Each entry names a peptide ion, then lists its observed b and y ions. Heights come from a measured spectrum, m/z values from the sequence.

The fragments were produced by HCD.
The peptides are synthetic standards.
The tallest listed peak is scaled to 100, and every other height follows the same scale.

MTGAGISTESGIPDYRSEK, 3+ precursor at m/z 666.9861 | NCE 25
147.113	4	y1
233.095	20	b2
290.117	4	b3
341.680	3	y5++
361.154	5	b4
418.175	1	b5
447.719	17	y7++
531.260	2	b6
576.288	2	y10++
682.352	7	y5
691.333	6	y12++
734.849	37	y13++
791.391	9	y14++
797.379	2	y6
819.902	42	y15++
855.421	12	y16++
883.931	100	y17++
894.432	41	y7
934.455	49	y18++
992.435	3	b11
1007.516	1	y8
1064.537	4	y9
1105.519	1	b12
1151.569	4	y10
1381.659	1	y12
1468.691	3	y13

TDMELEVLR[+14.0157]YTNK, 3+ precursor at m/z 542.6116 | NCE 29
147.113	4	y1
217.082	32	b2
261.156	5	y2
348.122	3	b3
362.203	2	y3
454.272	7	y7++
477.165	3	b4
518.793	16	y8++
525.267	3	y4
575.335	50	y9++
639.856	52	y10++
695.383	4	y5
705.376	100	y11++
762.890	35	y12++
808.468	8	y6
907.536	9	y7
1036.579	10	y8
1149.663	9	y9
1264.624	3	b10

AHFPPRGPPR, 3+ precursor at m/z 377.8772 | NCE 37
175.119	55	y1
209.103	77	b2
272.172	21	y2
291.677	6	y5++
340.204	20	y6++
356.172	8	b3
369.224	17	y3
388.730	100	y7++
426.246	45	y4
462.264	71	y8++
582.347	2	y5
679.400	8	y6
776.453	4	y7

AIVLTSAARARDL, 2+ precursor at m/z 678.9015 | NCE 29
185.128	22	b2
284.197	24	b3
397.281	6	b4
474.267	4	y4
480.765	2	y9++
498.329	2	b5
537.307	4	y10++
555.841	16	b11++
586.841	10	y11++
613.354	100	b12++
883.536	2	b9
960.522	4	y9
1073.606	4	y10

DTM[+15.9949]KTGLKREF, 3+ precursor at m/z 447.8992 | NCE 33
166.086	28	y1
217.082	49	b2
290.166	18	y4++
346.708	16	y5++
364.117	3	b3
375.219	28	y6++
425.743	67	y7++
451.230	39	y3
489.790	100	y8++
524.284	1	b9++
563.308	88	y9++
579.325	49	y4
588.806	4	b10++
613.832	18	y10++
650.281	4	b6
692.409	7	y5
749.430	30	y6
850.478	36	y7
978.573	4	y8

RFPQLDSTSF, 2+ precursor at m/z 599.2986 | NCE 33
166.086	100	y1
253.118	76	y2
304.177	31	b2
321.690	7	b5++
354.166	4	y3
379.203	8	b6++
401.230	2	b3
422.719	5	b7++
529.288	68	b4
642.372	38	b5
757.399	98	b6
844.431	37	b7
894.420	8	y8
945.479	51	b8
1032.511	30	b9